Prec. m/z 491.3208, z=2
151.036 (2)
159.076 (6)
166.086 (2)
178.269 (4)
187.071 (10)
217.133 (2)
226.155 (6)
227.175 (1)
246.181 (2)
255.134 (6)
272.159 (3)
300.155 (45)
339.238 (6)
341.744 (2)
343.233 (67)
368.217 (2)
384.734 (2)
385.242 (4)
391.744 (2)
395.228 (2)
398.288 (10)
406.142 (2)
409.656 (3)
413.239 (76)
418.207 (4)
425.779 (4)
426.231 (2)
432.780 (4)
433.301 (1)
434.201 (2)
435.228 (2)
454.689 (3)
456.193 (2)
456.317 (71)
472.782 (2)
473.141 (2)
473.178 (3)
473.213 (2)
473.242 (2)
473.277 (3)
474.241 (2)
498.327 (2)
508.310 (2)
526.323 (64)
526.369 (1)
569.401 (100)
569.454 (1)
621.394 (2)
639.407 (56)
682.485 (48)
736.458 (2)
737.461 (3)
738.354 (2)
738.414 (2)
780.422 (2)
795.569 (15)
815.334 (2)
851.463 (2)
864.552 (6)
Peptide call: DALLIIPKV
Chance of being right: 99%
Modified residues: none
Monoisotopic mass: 980.6270 Da
Mass error: +0.0 ppm
Bonds covered: 7 of 8
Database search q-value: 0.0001
Measured neutral mass: 980.627 Da
Order taken from the database: D1-A2
Interpreted peaks: y2 = 246.181, y3 = 343.233, y4 = 456.317, y5 = 569.401, y6 = 682.485, y6 2+ = 341.744, y7 = 795.569, y7 2+ = 398.288, b2 = 187.071, b3 = 300.155, b4 = 413.239, b5 = 526.323, b6 = 639.407, b7 = 736.458, b8 = 864.552, b8 2+ = 432.780, b4-H2O = 395.228, b5-H2O = 508.310, b6-H2O = 621.394, a2 = 159.076, a3 = 272.159, a4 = 385.242, a5 = 498.327, int. PK = 226.155, int. LL = 227.175, int. IPK = 339.238

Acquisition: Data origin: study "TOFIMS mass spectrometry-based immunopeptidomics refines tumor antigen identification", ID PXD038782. The biological material was derived from Homo sapiens. No protease was added before measurement. Spectra were acquired by CID fragmentation.